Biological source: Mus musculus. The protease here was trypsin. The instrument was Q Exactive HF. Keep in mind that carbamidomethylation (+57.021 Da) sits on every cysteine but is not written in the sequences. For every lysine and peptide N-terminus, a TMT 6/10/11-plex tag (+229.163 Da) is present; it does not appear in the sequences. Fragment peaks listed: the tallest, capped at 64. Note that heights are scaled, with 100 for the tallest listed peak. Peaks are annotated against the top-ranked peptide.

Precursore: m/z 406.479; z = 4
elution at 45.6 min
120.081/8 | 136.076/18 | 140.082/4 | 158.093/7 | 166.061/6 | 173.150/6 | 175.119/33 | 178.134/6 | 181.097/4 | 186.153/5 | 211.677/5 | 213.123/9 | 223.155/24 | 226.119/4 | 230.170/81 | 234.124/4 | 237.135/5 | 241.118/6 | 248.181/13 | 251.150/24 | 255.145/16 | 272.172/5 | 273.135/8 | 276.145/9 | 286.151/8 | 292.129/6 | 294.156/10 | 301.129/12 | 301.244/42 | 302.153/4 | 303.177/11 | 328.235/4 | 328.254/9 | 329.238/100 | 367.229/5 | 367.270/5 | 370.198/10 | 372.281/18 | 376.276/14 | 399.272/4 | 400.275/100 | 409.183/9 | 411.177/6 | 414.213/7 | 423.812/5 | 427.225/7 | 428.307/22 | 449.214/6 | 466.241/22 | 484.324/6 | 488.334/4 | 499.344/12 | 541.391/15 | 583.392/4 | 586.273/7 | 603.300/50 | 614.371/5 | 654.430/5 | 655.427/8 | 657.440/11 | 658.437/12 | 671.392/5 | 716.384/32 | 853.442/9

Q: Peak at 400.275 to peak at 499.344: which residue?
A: The interval measures 99.069 and matches valine (V), residue mass 99.068.

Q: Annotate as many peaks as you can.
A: 136.076 [imm(Y)], 158.093 [y1-NH3], 175.119 [y1], 223.155 [HL-CO internal], 230.170 [tag ion], 237.135 [VH internal], 251.150 [HL internal], 273.135 [HY-CO internal], 286.151 [y2-NH3], 292.129 [YQ internal], 294.156 [GVH internal], 301.129 [HY internal], 301.244 [a1], 302.153 [y4++], 303.177 [y2], 329.238 [b1], 372.281 [a2], 400.275 [b2], 409.183 [N[Deamidated]GVH internal], 414.213 [LHY internal], 427.225 [y6++], 449.214 [y3-NH3], 466.241 [y3], 499.344 [b3], 586.273 [y4-NH3], 603.300 [y4], 614.371 [b4], 671.392 [b5], 716.384 [y5], 853.442 [y6]

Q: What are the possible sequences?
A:
1. VAVN[Deamidated]GVHLHYQR (very strong, 98%)

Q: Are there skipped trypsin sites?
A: It has none.

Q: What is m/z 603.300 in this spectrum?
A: Assignment for m/z 603.300: y4, i.e. the last 4 residues (HYQR), charge 1+.

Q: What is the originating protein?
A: Serine hydrolase BPHL (Bphl, Q8R164), residues 44 to 55.

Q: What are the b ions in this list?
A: b1, b2, b3, b4 and b5.